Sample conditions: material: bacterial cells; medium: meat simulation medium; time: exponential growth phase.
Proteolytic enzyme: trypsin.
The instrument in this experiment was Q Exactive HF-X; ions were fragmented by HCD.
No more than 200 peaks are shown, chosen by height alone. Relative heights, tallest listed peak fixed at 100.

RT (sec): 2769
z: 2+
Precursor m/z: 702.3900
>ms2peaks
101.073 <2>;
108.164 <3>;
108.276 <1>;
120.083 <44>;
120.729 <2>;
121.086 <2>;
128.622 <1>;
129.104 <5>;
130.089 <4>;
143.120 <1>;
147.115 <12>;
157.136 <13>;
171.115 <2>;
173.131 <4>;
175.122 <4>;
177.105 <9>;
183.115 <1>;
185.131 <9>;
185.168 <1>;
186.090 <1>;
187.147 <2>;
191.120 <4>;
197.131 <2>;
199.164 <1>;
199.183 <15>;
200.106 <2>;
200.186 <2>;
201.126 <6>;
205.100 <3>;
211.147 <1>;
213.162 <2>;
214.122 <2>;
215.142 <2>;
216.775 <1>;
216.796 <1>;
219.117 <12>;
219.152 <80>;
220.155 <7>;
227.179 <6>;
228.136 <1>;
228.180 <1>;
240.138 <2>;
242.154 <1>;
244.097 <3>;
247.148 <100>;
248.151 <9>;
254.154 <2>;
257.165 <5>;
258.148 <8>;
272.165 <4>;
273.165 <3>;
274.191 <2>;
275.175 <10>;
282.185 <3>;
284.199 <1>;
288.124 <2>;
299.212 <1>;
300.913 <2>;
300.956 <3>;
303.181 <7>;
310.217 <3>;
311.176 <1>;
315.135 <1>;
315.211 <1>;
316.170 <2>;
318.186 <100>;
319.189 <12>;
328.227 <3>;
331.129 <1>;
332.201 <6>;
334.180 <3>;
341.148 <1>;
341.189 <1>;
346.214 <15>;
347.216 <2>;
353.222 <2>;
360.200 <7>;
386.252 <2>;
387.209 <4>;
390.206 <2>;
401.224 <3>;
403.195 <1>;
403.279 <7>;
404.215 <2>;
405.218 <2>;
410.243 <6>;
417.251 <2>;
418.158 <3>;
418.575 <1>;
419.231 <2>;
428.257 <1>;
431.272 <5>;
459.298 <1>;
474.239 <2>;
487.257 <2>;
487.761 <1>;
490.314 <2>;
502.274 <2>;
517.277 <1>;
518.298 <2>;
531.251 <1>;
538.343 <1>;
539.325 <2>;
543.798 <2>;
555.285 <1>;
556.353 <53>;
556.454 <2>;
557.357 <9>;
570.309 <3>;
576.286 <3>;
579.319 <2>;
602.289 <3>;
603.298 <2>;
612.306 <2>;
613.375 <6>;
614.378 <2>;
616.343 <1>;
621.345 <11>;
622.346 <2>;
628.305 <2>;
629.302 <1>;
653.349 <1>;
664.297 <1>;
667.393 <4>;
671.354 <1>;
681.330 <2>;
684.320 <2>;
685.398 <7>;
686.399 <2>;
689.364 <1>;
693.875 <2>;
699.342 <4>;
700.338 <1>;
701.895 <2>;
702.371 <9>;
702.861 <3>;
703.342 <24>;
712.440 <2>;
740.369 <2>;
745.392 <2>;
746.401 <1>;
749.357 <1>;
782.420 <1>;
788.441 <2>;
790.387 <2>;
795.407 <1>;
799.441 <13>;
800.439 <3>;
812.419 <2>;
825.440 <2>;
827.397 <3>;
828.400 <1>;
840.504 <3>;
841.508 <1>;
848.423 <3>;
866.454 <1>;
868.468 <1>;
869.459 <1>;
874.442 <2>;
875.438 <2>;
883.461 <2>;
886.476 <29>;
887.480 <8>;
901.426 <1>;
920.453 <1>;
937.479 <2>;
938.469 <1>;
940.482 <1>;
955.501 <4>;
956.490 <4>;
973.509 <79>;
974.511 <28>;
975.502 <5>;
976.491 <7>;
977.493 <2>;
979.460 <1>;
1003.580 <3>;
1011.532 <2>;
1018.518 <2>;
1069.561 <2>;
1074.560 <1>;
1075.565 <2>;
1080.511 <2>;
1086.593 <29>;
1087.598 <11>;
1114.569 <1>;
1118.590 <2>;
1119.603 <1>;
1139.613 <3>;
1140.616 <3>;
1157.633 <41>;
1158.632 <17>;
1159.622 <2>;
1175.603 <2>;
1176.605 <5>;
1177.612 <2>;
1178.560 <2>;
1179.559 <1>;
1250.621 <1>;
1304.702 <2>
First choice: VFALSSNEPLAQK (0.99)
Modified residues: none
Theoretical neutral mass: 1402.7456 Da
Matched intensity: 72%
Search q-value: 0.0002
From protein: Putative ribose-phosphate pyrophosphokinase (prs, A0A2X0S8N4)
Residues: 11-23
Order not fixed by the main ion series: none
Marked peaks: 101.073 [imm Q], 120.083 [imm F], 121.086 [imm F isotope], 129.104 [y1-H2O], 130.089 [y1-NH3], 147.115 [y1], 157.136 [int(AL-CO)], 173.131 [int(LS-CO)], 183.115 [int(LS-H2O)], 185.131 [int(AL)], 191.120 [int(FA-CO)], 200.106 [int(AQ)], 201.126 [int(LS)], 211.147 [int(PL)], 219.117 [int(FA)], 219.152 [a2], 220.155 [a2 isotope], 244.097 [int(NE)], 247.148 [b2], 248.151 [b2 isotope], 254.154 [int(ALS-H2O)], 257.165 [y2-H2O], 258.148 [y2-NH3], 272.165 [int(ALS)], 275.175 [y2], 282.185 [int(PLA)], 318.186 [b3], 319.189 [b3 isotope], 331.129 [int(SNE)], 332.201 [int(FAL)], 341.148 [int(NEP)], 346.214 [y3], 347.216 [y3 isotope], 403.279 [a4], 410.243 [int(PLAQ)], 431.272 [b4], 459.298 [y4], 487.257 [y9^2], 487.761 [y9^2 isotope], 539.325 [y5-NH3], 543.798 [y10^2], 556.353 [y5], 557.357 [y5 isotope], 570.309 [y11-H2O^2], 579.319 [y11^2], 667.393 [y6-H2O], 685.398 [y6], 686.399 [y6 isotope], 693.875 [p-NH3^2], 782.420 [y7-NH3], 799.441 [y7], 800.439 [y7 isotope], 848.423 [b8], 868.468 [y8-H2O], 886.476 [y8], 887.480 [y8 isotope], 955.501 [y9-H2O], 956.490 [y9-NH3], 973.509 [y9], 974.511 [y9 isotope], 1069.561 [y10-NH3], 1086.593 [y10], 1087.598 [y10 isotope], 1139.613 [y11-H2O], 1140.616 [y11-NH3], 1157.633 [y11], 1158.632 [y11 isotope], 1304.702 [y12]
Probably co-isolated: LITVTEEVVDQR (2+, m/z 701.39): 175.122 [y1], 227.179 [b2], 303.181 [y2], 328.227 [b3], 517.277 [y4], 745.392 [y6], 874.442 [y7], 1074.560 [y9], 1175.603 [y10]